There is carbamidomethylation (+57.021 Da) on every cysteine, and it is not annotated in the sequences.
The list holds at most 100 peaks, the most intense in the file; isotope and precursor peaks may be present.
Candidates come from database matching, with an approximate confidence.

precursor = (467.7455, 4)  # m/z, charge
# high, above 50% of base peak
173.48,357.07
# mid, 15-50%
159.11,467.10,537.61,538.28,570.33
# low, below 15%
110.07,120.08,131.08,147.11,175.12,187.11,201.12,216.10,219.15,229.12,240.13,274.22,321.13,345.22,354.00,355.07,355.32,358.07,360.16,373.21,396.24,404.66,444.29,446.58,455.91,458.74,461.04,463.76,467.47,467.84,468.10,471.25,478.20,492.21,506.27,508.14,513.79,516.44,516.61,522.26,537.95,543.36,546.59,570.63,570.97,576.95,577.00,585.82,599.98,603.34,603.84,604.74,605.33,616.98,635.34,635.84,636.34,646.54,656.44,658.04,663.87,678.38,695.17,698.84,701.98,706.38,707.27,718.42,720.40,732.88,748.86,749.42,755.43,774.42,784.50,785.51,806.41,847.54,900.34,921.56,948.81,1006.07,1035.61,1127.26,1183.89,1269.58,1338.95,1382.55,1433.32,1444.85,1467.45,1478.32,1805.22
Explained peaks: 110.07 -> immonium H, 120.08 -> immonium F, 131.08 -> a(2), 175.12 -> y(1), 240.13 -> b(3)-H2O, 345.22 -> y(3), 444.29 -> y(4), 537.61 -> y(16) 3+, 537.95 -> y(16) 3+ 13C, 538.28 -> y(16) 3+ 13C2, 543.36 -> y(5), 570.63 -> y(17) 3+, 570.97 -> y(17) 3+ 13C, 603.34 -> y(13)-CH4SO 2+, 603.84 -> y(13)-CH4SO 2+ 13C, 635.34 -> y(13) 2+, 656.44 -> y(6), 784.50 -> y(8), 785.51 -> y(8) 13C, 921.56 -> y(9), 1035.61 -> y(11)
Candidate sequences: {"ASVFGHSM[+15.9949]GGHGALVVGLR": 0.99}
Modifications: oxidation on M8; Formula: C81H130N26O23S; Share of listed intensity explained: 24%; Cleavages seen: 11 of 18; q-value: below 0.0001; Protein match: S-formylglutathione hydrolase (CHLRE_03g158800v5, A0A2K3DW83); Residues: 154-172; Neutral mass: 1866.953 Da; Order not shown by the fragments: A1-S2, F4-H6, S7-M8, G12-A13, G17-L18

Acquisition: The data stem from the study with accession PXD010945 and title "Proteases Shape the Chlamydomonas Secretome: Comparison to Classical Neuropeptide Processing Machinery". Sample origin: Chlamydomonas reinhardtii. The sample: material: soluble secretome of mating gametes; extract: SDS-PAGE gel slice, tryptic digest. The digesting enzyme was trypsin. Measured on Orbitrap Fusion (HCD).